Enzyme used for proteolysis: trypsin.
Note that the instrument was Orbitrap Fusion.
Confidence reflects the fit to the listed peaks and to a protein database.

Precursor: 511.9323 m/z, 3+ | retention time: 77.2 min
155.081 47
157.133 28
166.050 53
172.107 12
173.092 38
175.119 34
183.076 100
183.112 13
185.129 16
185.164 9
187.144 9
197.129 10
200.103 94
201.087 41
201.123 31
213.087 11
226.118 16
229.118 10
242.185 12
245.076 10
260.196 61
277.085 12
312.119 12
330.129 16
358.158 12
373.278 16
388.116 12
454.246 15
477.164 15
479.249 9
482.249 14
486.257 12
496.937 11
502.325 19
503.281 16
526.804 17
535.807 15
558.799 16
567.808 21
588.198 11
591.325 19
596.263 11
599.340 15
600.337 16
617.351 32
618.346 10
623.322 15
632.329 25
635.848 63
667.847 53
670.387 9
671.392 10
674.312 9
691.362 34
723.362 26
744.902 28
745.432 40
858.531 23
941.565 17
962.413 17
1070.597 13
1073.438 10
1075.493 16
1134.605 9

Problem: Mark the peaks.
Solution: {"y2 +LK": 260.196, "y3 +I": 373.278, "y3 2+": 187.144, "y4 +E": 502.325, "y5 +D": 617.351, "y7 +LK": 858.531, "y8 2+ +M[+15.9949]": 503.281, "y9 +E": 1134.605, "y9 2+": 567.808, "y10 2+ +E": 632.329, "y11 2+ +A": 667.847, "b2 +AQ": 200.103, "y2-H2O": 242.185, "y5-H2O": 599.340, "y8-CH4SO": 941.565, "y9-CH4SO 2+": 535.807, "y9-H2O 2+": 558.799, "y10-H2O 2+": 623.322, "y11-CH4SO 2+": 635.848, "y12-NH3 2+": 723.362, "b2-NH3": 183.076, "a2": 172.107, "int. AE-CO": 173.092, "int. AE": 201.087, "int. DE": 245.076, "int. EM[+15.9949]": 277.085, "int. AEE-H2O": 312.119, "int. AEE": 330.129, "int. DEI": 358.158, "int. AEEM[+15.9949]": 477.164, "int. LKDE": 486.257}

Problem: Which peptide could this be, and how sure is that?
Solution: AQAEEM[+15.9949]LKDEILK
Certainty: 99%

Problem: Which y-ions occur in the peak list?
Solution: y2, y3, y4, y5, y7, y8, y9, y10 and y11.

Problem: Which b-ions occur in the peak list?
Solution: b2.

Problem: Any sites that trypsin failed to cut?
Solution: It contains 1, located after K8.